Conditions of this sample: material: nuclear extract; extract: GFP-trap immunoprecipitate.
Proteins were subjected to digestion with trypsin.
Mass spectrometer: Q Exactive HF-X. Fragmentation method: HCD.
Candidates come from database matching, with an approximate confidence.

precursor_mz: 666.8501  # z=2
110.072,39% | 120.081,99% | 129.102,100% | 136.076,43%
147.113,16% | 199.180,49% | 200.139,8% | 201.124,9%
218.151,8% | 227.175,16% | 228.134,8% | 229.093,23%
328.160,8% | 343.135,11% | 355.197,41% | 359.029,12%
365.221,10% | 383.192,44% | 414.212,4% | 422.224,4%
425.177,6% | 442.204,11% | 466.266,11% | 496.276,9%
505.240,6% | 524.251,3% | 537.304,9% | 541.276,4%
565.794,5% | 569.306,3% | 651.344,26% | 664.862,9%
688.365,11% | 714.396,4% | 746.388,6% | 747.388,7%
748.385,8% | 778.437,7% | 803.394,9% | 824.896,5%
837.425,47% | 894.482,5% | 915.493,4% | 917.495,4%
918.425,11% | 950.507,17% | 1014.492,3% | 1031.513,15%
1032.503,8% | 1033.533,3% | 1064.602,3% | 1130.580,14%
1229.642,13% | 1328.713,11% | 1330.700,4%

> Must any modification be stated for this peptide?
Yes, the peptide is modified: cyclisation to pyroglutamate on the N-terminus.

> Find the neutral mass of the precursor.
Using (m/z − 1.00728) × 2, the mass is 1331.686 Da.

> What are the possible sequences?
1) [Gln->pyro-Glu]-QSALLWNATFAK (99%)

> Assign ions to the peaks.
120.081 = imm(F), 129.102 = y1-H2O, 147.113 = y1, 200.139 = y2-H2O, 201.124 = y2-NH3, 218.151 = y2, 355.197 = a4, 365.221 = y3, 383.192 = b4, 414.212 = internal LWN, 466.266 = y4, 496.276 = b5, 537.304 = y5, 651.344 = y6, 837.425 = y7, 950.507 = y8

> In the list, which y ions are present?
y1, y2, y3, y4, y5, y6, y7 and y8.

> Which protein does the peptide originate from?
Telomere-associated protein RIF1 (Rif1, Q6PR54), residues 927 to 938.

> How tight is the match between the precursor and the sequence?
Using the theoretical m/z of 666.8510, one obtains an error of -1.3 ppm.

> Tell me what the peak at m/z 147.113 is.
It is y1 at m/z 147.113: the last residue (K), charge 1+.